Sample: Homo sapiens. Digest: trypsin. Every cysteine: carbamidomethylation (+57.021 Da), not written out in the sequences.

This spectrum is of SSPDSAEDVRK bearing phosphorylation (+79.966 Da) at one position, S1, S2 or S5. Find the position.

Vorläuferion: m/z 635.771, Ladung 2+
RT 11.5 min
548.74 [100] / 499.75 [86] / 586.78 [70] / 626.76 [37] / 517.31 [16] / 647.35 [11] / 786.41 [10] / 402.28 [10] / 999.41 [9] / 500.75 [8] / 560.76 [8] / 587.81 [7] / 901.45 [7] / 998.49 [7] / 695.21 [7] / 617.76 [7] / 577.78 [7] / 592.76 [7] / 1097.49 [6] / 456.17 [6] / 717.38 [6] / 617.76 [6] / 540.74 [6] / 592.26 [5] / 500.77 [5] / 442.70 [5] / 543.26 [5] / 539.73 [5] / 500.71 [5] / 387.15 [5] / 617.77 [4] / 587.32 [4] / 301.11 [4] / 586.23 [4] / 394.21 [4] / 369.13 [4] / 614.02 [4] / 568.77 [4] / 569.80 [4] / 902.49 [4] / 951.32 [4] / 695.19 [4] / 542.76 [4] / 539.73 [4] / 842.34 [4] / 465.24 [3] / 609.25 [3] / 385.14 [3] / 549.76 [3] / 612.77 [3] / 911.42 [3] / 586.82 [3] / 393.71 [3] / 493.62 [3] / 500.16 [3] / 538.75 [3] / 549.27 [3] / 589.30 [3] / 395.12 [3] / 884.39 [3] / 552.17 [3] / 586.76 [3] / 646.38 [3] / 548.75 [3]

Assigned site S5: SSPDS[Phospho]AEDVRK. Agreement with y7²⁺ at 442.70, y9²⁺ at 548.74 and y8 at 999.41 is found for S5 but not for S2. Take y9²⁺ at 548.74, y10²⁺ at 592.26 and y8 at 999.41: this evidence fits S5 and not S1.

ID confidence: confident
Assigned peaks:
402.28  y3
517.31  y4
717.38  y6
884.39  y7
442.70  y7²⁺
999.41  y8
548.74  y9²⁺
592.26  y10²⁺
387.15  b4
786.41  y7-H3PO4
393.71  y7-H3PO4²⁺
901.45  y8-H3PO4
998.49  y9-H3PO4
499.75  y9-H3PO4²⁺
539.73  y9-H2O²⁺
543.26  y10-H3PO4²⁺
456.17  b5-H3PO4
586.78  p-H3PO4²⁺
626.76  p-H2O²⁺
695.19  internal PDS[Phospho]AED
592.76  y10²⁺ M+1